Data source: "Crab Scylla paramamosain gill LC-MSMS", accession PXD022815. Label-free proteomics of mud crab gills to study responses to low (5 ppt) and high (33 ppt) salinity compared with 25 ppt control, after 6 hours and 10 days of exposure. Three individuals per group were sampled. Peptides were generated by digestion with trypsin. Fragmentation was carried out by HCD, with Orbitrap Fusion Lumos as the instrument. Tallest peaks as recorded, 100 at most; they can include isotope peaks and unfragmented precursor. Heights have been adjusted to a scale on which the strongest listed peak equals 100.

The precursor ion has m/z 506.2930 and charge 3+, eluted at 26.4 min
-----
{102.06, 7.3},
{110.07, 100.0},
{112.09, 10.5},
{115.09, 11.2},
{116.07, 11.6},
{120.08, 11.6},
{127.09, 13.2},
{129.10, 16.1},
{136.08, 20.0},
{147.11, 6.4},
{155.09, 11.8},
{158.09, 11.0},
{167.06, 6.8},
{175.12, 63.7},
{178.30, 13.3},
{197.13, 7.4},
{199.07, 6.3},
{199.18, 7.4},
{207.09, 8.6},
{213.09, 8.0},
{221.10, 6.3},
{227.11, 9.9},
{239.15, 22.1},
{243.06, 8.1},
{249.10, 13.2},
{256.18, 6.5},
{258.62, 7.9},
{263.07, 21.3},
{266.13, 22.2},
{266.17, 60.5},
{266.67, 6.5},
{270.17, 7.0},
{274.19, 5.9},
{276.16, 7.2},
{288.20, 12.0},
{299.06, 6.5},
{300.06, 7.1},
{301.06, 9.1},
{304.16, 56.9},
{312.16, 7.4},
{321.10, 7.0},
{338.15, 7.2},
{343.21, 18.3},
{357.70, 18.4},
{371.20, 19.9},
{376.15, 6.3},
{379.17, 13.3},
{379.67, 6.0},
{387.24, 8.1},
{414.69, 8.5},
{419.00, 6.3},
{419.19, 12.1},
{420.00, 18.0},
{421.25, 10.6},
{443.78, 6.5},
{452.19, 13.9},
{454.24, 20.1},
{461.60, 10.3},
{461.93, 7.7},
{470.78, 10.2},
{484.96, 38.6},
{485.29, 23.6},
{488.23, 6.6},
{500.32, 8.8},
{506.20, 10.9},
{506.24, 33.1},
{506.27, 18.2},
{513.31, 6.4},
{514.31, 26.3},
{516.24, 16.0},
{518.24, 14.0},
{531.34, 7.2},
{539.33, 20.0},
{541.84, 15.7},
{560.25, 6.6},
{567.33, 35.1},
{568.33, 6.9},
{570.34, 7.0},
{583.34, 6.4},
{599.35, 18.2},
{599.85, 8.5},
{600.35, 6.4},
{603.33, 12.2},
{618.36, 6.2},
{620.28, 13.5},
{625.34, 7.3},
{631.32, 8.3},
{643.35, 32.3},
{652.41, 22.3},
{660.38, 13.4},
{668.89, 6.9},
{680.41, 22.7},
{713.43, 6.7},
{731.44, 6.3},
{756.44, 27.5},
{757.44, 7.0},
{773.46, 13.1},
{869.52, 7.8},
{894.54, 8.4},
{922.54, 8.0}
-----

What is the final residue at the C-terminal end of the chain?
Arginine (R)

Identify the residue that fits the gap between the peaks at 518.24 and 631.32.
They sit 113.08 apart, and that matches leucine or isoleucine (L/I) (residue mass 113.08).

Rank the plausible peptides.
VRDM[Oxidation]LILESRIR
Posterior probability: 99%

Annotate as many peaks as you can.
y1 175.12 | y2 288.20 | y4 531.34 | y4++ 266.17 | y5 660.38 | y6 773.46 | y6++ 387.24 | y7++ 443.78 | y8++ 500.32 | b2 256.18 | b3 371.20 | b4 518.24 | b5 631.32 | y1-NH3 158.09 | y4-NH3 514.31 | y5-NH3 643.35 | y6-NH3 756.44 | y7-NH3 869.52 | b2-NH3 239.15 | b2-NH3++ 120.08 | b4-CH4SO 454.24 | b5-CH4SO 567.33 | b6-CH4SO 680.41 | b8-CH4SO 922.54 | a3 343.21 | a5 603.33 | parent-CH4SO+++ 484.96 | DM[Oxidation]L internal 376.15 | immonium E 102.06 | immonium R-NH3 112.09 | y4++ M+1 266.67 | parent-CH4SO+++ M+1 485.29 | b5-CH4SO M+1 568.33 | y6-NH3 M+1 757.44

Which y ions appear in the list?
y1, y2, y4, y5, y6, y7 and y8.

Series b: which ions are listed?
b2, b3, b4 and b5.

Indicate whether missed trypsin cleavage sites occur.
Uncut after R2 and R10; total 2.